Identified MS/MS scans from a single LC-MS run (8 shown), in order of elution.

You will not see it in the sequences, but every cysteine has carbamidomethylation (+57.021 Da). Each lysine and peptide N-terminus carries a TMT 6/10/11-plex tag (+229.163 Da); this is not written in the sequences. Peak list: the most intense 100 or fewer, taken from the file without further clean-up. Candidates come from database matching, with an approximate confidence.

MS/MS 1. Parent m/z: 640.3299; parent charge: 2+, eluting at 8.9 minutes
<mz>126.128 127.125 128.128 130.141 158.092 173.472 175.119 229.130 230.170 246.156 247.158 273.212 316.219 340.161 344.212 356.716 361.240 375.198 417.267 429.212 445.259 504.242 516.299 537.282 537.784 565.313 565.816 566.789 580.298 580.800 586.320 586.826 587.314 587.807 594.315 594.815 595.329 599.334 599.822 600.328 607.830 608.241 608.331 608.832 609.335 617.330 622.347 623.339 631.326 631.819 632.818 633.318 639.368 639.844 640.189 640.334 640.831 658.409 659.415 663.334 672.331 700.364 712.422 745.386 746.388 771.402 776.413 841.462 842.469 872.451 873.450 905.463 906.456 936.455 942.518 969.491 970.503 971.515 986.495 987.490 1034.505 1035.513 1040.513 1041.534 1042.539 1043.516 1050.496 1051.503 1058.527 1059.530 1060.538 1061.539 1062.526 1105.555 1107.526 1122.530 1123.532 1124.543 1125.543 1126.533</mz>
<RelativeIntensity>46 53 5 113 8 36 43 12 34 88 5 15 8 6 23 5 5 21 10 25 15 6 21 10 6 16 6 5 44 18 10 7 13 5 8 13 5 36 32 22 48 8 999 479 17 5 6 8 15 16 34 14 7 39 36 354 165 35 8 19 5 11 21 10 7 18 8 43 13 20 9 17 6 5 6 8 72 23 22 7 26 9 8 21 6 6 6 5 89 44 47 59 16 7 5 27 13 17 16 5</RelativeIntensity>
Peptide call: NTAM[+15.9949]IEEAR (strong, 90%)
PTMs: oxidation on M4 | Precursor mass error: +0.9 ppm | Intensity explained: 73% | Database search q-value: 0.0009
What each peak is: reporter ion (126.128), reporter ion (127.125), reporter ion (128.128), reporter ion (130.141), y1-17 (158.092), y1 (175.119), y2-17 (229.130), intact tag (230.170), y2 (246.156), y2 13C (247.158), a1 (316.219), b1 (344.212), y3 (375.198), a2 (417.267), b2 (445.259), y4 (504.242), b3 (516.299), b4-64 (599.334), precursor-64^2 (608.331), precursor-64^2 13C (608.832), precursor-64^2 13C2 (609.335), y5 (617.330), precursor-18^2 (631.326), precursor-17^2 (631.819), precursor^2 (640.334), precursor^2 13C (640.831), b4 (663.334), y6-64 (700.364), b5-64 (712.422), y7-64 (771.402), b5 (776.413), b6-64 (841.462), b6-64 13C (842.469), y8-64 (872.451), y8-64 13C (873.450), b6 (905.463), y8 (936.455), b7-64 (970.503), b7 (1034.505), b7 13C (1035.513)

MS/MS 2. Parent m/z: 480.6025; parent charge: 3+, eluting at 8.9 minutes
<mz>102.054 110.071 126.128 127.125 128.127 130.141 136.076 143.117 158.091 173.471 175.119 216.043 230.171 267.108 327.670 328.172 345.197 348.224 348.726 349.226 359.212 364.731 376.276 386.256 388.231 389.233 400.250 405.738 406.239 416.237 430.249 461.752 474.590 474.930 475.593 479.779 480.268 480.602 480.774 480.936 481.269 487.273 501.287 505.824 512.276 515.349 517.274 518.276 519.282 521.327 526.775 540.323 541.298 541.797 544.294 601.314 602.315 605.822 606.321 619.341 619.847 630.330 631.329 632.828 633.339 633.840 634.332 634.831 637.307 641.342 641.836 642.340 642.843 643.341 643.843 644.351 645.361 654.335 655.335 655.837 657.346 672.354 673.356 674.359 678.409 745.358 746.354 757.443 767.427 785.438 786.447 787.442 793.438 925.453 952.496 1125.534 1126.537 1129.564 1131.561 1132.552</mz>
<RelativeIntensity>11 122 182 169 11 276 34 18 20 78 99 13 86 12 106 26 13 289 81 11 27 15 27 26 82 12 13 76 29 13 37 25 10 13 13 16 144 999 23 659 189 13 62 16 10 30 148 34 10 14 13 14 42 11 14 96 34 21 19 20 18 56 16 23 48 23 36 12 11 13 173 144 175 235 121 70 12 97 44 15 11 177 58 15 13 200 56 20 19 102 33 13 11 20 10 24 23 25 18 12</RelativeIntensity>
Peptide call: EAAEDYKR (very strong, 99%)
PTMs: only the fixed ones | Precursor mass error: +2.4 ppm | Intensity explained: 56% | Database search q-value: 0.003
What each peak is: immonium E (102.054), reporter ion (126.128), reporter ion (127.125), reporter ion (128.127), reporter ion (130.141), immonium Y (136.076), y1-17 (158.091), y1 (175.119), intact tag (230.171), y3^2 (348.224), y3^2 13C (348.726), y3^2 13C2 (349.226), b1 (359.212), y4^2 (405.738), y4^2 13C (406.239), b2 (430.249), precursor-17^3 (474.930), precursor^3 (480.602), precursor^3 13C (480.936), precursor^3 13C2 (481.269), b3 (501.287), y2-17 (515.349), y7^2 (541.298), y7^2 13C (541.797), b4 (630.330), b4 13C (631.329), b7^2 (633.339), b7^2 13C (633.840), y3-17 (678.409), b5 (745.358), b5 13C (746.354), y4-17 (793.438)

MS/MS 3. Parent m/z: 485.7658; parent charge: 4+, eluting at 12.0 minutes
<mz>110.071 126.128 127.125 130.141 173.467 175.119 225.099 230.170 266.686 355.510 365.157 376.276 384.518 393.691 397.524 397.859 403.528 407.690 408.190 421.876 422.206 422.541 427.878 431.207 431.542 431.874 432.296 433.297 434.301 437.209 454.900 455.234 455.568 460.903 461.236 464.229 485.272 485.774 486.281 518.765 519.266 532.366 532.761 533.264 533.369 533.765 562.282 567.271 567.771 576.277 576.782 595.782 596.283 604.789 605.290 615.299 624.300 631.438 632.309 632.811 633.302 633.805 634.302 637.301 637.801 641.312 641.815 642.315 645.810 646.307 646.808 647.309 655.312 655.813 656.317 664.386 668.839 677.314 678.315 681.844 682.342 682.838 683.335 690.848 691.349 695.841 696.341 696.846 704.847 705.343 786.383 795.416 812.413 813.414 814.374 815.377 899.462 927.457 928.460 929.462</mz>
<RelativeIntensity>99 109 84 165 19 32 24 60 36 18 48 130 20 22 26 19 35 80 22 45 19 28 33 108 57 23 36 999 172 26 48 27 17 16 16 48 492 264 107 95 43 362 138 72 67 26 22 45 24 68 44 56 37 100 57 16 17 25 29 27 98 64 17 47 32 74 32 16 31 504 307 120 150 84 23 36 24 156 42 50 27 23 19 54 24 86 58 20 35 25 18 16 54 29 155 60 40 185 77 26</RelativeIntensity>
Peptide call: MSGGDHLHSGTVVGK (very strong, 99%)
PTMs: only the fixed ones | Precursor mass error: -0.5 ppm | Intensity explained: 68% | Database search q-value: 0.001
What each peak is: immonium H (110.071), reporter ion (126.128), reporter ion (127.125), reporter ion (130.141), int. HS (225.099), intact tag (230.170), y3^2 (266.686), b8^3 (355.510), y1 (376.276), b9^3 (384.518), b10^3 (403.528), b6^2 (407.690), b6^2 13C (408.190), y2 (433.297), y2 13C (434.301), b11^3 (437.209), b7^2 (464.229), y3 (532.366), b8^2 (532.761), b8^2 13C (533.264), y3 13C (533.369), b8^2 13C2 (533.765), b4 (562.282), b9-18^2 (567.271), b9-18^2 13C (567.771), b9^2 (576.277), b9^2 13C (576.782), b10-18^2 (595.782), b10-18^2 13C (596.283), b10^2 (604.789), b10^2 13C (605.290), y4 (631.438), b11-18^2 (646.307), b11-18^2 13C (646.808), b11-18^2 13C2 (647.309), b11^2 (655.312), b11^2 13C (655.813), b11^2 13C2 (656.317), b5 (677.314), b5 13C (678.315), b12-18^2 (695.841), b12-18^2 13C (696.341), b12-18^2 13C2 (696.846), b12^2 (704.847), b12^2 13C (705.343), b6 (814.374), b6 13C (815.377), a7 (899.462), b7 (927.457), b7 13C (928.460), b7 13C2 (929.462)

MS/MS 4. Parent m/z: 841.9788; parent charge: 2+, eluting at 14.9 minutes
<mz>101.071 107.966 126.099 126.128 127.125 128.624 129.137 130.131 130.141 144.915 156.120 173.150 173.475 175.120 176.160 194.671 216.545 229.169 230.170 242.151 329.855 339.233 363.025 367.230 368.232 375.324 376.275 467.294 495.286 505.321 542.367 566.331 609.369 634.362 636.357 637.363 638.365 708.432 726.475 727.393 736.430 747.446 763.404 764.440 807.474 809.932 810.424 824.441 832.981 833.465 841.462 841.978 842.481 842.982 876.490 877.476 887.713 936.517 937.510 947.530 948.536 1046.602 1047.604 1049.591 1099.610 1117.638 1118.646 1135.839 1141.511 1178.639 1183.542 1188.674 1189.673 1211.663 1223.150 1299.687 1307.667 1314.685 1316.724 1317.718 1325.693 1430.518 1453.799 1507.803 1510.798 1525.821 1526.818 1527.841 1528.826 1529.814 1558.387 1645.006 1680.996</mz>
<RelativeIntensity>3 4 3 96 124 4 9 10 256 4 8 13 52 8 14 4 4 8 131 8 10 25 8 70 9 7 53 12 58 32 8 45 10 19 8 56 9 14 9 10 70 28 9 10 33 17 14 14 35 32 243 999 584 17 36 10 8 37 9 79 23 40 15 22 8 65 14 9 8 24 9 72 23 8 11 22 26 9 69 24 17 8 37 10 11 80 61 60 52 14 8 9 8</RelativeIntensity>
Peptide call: HQAAVAELEEK (very strong, 99%)
PTMs: only the fixed ones | Precursor mass error: +1.5 ppm | Intensity explained: 78% | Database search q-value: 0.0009
What each peak is: immonium Q (101.071), reporter ion (126.128), reporter ion (127.125), reporter ion (129.137), reporter ion (130.131), reporter ion (130.141), intact tag (230.170), int. AAV (242.151), a1 (339.233), b1 (367.230), b1 13C (368.232), y1 (376.275), a2 (467.294), b2 (495.286), y2 (505.321), b3 (566.331), a4 (609.369), y3 (634.362), b4 (637.363), b4 13C (638.365), a5 (708.432), b5 (736.430), y4 (747.446), b6 (807.474), precursor-18^2 (832.981), precursor-17^2 (833.465), precursor^2 (841.978), precursor^2 13C (842.481), precursor^2 13C2 (842.982), y5 (876.490), b7 (936.517), y6 (947.530), y6 13C (948.536), y7 (1046.602), y7 13C (1047.604), b8 (1049.591), y8-18 (1099.610), y8 (1117.638), y8 13C (1118.646), b9 (1178.639), y9 (1188.674), y9 13C (1189.673), y10-17 (1299.687), b10 (1307.667), y10 (1316.724), y10 13C (1317.718)

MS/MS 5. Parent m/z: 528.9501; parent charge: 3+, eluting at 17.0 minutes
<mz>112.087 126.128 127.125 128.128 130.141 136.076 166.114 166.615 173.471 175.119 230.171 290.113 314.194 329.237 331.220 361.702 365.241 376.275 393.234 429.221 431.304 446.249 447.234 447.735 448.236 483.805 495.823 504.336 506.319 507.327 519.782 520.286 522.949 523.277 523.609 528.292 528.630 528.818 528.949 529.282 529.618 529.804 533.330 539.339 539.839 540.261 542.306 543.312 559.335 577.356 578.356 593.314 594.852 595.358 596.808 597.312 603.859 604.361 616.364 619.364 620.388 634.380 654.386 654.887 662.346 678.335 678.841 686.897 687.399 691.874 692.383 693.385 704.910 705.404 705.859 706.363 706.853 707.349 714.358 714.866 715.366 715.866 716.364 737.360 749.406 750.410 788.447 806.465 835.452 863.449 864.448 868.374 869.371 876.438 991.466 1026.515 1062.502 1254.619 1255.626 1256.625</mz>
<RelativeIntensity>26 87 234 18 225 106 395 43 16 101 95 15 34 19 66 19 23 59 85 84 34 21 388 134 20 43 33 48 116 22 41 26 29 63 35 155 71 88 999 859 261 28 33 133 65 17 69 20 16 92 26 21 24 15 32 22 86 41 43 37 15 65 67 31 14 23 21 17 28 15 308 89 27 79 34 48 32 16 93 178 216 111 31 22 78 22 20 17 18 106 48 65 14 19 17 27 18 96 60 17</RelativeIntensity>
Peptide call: YLADGNYLDRR (very strong, 99%)
PTMs: only the fixed ones | Precursor mass error: +1.6 ppm | Intensity explained: 71% | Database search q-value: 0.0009
What each peak is: immonium R-17 (112.087), reporter ion (126.128), reporter ion (127.125), reporter ion (128.128), reporter ion (130.141), immonium Y (136.076), y2^2 (166.114), y2^2 13C (166.615), y1 (175.119), intact tag (230.171), y2-17 (314.194), y2 (331.220), y5^2 (361.702), a1 (365.241), b1 (393.234), y3-17 (429.221), y3 (446.249), y7^2 (447.234), y7^2 13C (447.735), y7^2 13C2 (448.236), b2 (506.319), b2 13C (507.327), precursor-18^3 (522.949), precursor-17^3 (523.277), precursor-17^3 13C (523.609), precursor^3 (528.949), precursor^3 13C (529.282), precursor^3 13C2 (529.618), y9^2 (540.261), y4-17 (542.306), y4-17 13C (543.312), y4 (559.335), b3 (577.356), b3 13C (578.356), y10^2 (596.808), y10^2 13C (597.312), b4 (692.383), b4 13C (693.385), b10^2 (705.859), b10^2 13C (706.363), b5 (749.406), b5 13C (750.410), a6 (835.452), b6 (863.449), b6 13C (864.448), y7-17 (876.438), y8-17 (991.466), b7 (1026.515), y9-17 (1062.502), b9 (1254.619), b9 13C (1255.626), b9 13C2 (1256.625)

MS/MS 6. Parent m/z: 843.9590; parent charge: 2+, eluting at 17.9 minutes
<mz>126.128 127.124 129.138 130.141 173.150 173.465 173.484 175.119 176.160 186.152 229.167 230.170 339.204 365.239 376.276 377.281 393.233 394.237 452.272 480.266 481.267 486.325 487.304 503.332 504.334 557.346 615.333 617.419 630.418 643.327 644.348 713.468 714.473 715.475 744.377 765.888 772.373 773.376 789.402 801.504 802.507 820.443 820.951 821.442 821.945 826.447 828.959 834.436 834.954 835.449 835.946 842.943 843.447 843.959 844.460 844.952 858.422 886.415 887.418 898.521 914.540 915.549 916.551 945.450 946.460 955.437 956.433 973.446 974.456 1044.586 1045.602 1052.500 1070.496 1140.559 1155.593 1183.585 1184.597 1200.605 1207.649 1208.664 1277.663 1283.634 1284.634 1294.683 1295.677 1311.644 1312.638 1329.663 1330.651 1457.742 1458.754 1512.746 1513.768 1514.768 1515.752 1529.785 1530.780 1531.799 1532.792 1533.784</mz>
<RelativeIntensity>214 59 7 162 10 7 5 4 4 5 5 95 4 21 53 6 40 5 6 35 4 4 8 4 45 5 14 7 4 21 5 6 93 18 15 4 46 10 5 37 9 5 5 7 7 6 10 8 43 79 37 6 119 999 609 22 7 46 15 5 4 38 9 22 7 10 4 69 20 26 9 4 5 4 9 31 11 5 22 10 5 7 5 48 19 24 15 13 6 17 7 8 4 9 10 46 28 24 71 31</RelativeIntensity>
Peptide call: YSYENSPIQK (very strong, 99%)
PTMs: only the fixed ones | Precursor mass error: +0.2 ppm | Intensity explained: 85% | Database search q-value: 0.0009
What each peak is: reporter ion (126.128), reporter ion (127.124), reporter ion (129.138), reporter ion (130.141), intact tag (230.170), int. PIQ (339.204), a1 (365.239), y1 (376.276), y1 13C (377.281), b1 (393.233), b1 13C (394.237), a2 (452.272), b2 (480.266), b2 13C (481.267), y2-18 (486.325), y2-17 (487.304), y2 (504.334), a3 (615.333), y3 (617.419), b3 (643.327), y4 (714.473), y4 13C (715.475), a4 (744.377), b4 (772.373), b4 13C (773.376), y5 (801.504), y5 13C (802.507), precursor-18^2 (834.954), precursor-17^2 (835.449), precursor-17^2 13C (835.946), precursor^2 (843.959), precursor^2 13C (844.460), a5 (858.422), b5 (886.415), b5 13C (887.418), y6-17 (898.521), y6 (915.549), y6 13C (916.551), a6 (945.450), a6 13C (946.460), b6-18 (955.437), b6-18 13C (956.433), b6 (973.446), b6 13C (974.456), y7 (1044.586), b7 (1070.496), a8 (1155.593), b8 (1183.585), b8 13C (1184.597), y8 (1207.649), y9-17 (1277.663), y9 (1294.683), y9 13C (1295.677), b9 (1311.644), b9 13C (1312.638)

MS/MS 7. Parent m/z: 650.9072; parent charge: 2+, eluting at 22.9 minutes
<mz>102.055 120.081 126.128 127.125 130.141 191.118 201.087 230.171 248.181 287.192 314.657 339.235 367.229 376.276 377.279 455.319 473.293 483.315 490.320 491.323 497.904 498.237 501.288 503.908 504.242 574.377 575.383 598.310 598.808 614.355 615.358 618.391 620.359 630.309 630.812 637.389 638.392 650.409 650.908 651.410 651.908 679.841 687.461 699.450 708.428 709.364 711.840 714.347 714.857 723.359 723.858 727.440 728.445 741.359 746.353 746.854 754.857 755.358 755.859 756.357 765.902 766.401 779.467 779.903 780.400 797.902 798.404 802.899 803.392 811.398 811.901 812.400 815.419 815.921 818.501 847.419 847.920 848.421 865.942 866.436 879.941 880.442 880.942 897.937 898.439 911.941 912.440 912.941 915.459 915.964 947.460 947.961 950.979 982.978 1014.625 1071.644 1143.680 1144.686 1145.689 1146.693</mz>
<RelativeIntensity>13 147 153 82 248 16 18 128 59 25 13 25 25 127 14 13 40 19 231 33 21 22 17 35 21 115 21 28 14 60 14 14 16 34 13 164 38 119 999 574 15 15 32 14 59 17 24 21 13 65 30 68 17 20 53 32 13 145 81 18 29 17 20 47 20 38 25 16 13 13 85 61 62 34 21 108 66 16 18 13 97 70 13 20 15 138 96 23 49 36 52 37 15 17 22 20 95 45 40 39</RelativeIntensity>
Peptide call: GPVMLPTK (strong, 95%)
PTMs: only the fixed ones | Precursor mass error: +0.6 ppm | Intensity explained: 45% | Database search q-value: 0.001
What each peak is: reporter ion (126.128), reporter ion (127.125), reporter ion (130.141), intact tag (230.171), b1 (287.192), y1 (376.276), y1 13C (377.279), a3 (455.319), b3 (483.315), y3 (574.377), y3 13C (575.383), b4 (614.355), b4 13C (615.358), precursor^2 (650.908), precursor^2 13C (651.410), precursor^2 13C2 (651.908), y4 (687.461), b5 (727.440), b5 13C (728.445), y5 (818.501), y7 (1014.625)

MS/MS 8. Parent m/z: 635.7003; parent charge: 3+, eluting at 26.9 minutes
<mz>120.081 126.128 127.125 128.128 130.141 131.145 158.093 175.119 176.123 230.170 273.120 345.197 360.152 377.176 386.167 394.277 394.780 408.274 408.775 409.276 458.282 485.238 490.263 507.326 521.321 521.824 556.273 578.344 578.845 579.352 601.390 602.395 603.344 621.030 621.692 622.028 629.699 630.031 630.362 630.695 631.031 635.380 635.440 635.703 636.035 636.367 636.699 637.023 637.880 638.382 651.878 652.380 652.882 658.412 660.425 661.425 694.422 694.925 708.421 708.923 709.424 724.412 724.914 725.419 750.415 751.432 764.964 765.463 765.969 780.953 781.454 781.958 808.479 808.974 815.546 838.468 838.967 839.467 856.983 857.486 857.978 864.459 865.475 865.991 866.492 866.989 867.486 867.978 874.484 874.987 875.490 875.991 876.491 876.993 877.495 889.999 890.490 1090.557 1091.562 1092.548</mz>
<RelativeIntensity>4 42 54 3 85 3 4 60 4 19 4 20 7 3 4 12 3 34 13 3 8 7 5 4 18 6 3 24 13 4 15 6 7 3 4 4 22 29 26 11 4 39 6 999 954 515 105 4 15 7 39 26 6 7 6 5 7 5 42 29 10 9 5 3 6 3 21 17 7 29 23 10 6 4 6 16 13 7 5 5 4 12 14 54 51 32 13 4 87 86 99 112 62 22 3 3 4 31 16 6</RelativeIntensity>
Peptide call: DLKPENFLLSDR (very strong, 99%)
PTMs: only the fixed ones | Precursor mass error: +0.9 ppm | Intensity explained: 84% | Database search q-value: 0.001
What each peak is: immonium F (120.081), reporter ion (126.128), reporter ion (127.125), reporter ion (128.128), reporter ion (130.141), reporter ion (131.145), y1-17 (158.093), y1 (175.119), y1 13C (176.123), intact tag (230.170), y2-17 (273.120), b1 (345.197), y3-17 (360.152), y3 (377.176), b3^2 (408.274), b3^2 13C (408.775), b3^2 13C2 (409.276), b2 (458.282), y4 (490.263), b5^2 (521.321), b5^2 13C (521.824), b6^2 (578.344), b6^2 13C (578.845), y5 (603.344), precursor-18^3 (629.699), precursor-17^3 (630.031), precursor-17^3 13C (630.362), precursor-17^3 13C2 (630.695), precursor-17^3 13C3 (631.031), precursor^3 (635.703), precursor^3 13C (636.035), precursor^3 13C2 (636.367), precursor^3 13C3 (636.699), b7^2 (651.878), b7^2 13C (652.380), b7^2 13C2 (652.882), b8^2 (708.421), b8^2 13C (708.923), b8^2 13C2 (709.424), y10^2 (724.412), y10^2 13C (724.914), y10^2 13C2 (725.419), y6 (750.415), b9^2 (764.964), b9^2 13C (765.463), b9^2 13C2 (765.969), y11^2 (780.953), y11^2 13C (781.454), y11^2 13C2 (781.958), b10^2 (808.479), b10^2 13C (808.974), b3 (815.546), b11-18^2 (856.983), b11-17^2 (857.486), y7 (864.459), b11^2 (865.991), b11^2 13C (866.492), b11^2 13C2 (866.989), b11^2 13C3 (867.486), y9 (1090.557), y9 13C (1091.562)

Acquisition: Taxon: Chlamydomonas reinhardtii. The sample: material: extracellular vesicles from culture medium. The protein sample was treated with trypsin for digestion. Peptides were fragmented with HCD and the spectra were recorded on Orbitrap Fusion.